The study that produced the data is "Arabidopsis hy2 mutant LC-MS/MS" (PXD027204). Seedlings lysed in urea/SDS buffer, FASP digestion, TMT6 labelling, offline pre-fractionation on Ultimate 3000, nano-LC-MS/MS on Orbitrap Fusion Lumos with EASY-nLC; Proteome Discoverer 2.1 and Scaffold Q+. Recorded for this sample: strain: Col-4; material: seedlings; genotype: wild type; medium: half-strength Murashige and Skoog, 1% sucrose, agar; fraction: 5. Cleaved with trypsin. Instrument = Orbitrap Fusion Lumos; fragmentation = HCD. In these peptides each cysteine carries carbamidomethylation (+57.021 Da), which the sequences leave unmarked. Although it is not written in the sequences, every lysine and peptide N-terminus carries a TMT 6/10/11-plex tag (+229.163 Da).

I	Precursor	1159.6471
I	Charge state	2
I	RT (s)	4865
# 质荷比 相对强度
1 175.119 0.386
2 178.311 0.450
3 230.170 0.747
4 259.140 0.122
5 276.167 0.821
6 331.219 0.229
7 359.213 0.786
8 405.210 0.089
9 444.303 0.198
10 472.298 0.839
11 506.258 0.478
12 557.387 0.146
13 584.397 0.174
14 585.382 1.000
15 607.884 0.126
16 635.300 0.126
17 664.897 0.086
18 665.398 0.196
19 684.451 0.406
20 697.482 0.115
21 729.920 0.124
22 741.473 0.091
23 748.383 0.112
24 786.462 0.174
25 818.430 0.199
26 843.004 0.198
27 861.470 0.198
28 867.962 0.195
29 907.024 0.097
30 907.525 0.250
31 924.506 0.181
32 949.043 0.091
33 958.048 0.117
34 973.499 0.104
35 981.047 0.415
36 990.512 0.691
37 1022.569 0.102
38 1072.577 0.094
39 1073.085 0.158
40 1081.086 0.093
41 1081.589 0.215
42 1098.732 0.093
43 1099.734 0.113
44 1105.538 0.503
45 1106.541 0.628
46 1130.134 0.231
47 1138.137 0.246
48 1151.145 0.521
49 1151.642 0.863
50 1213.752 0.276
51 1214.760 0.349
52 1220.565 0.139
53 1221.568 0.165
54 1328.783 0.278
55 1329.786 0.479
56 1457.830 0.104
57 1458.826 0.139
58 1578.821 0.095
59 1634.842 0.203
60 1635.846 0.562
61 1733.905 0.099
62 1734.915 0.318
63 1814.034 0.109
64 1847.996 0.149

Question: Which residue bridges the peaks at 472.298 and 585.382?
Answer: The residue matching the gap of 113.084 is leucine or isoleucine (L/I), residue mass 113.084.

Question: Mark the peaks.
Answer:
y1 +R	175.119
y2 +T	276.167
y3 +E	405.210
y4 +T	506.258
y5 +E	635.300
y6 +L	748.383
y7 +L	861.470
y8 +E	990.512
y9 +D	1105.538
y10 +D	1220.565
y12 +GK	1634.842
y13 +V	1733.905
b1 +E	359.213
b2 +L	472.298
b3 +L	585.382
b4 +V	684.451
b5 +G	741.473
b6 +K	1098.732
b7 +D	1213.752
b8 +D	1328.783
b8²⁺	664.897
b9 +E	1457.830
b12²⁺ +LLE	907.024
y2-NH3	259.140
a1	331.219
a2	444.303
a3	557.387
parent-NH3²⁺	1151.145
cleaved tag	230.170
b6 M+1	1099.734
y9 M+1	1106.541
parent-NH3²⁺ M+1	1151.642
b7 M+1	1214.760
y10 M+1	1221.568
b9 M+1	1458.826

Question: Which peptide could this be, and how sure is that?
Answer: ELLVGKDDELLETETR, almost certain, 99%

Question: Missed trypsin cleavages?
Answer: 1 skipped, after K6.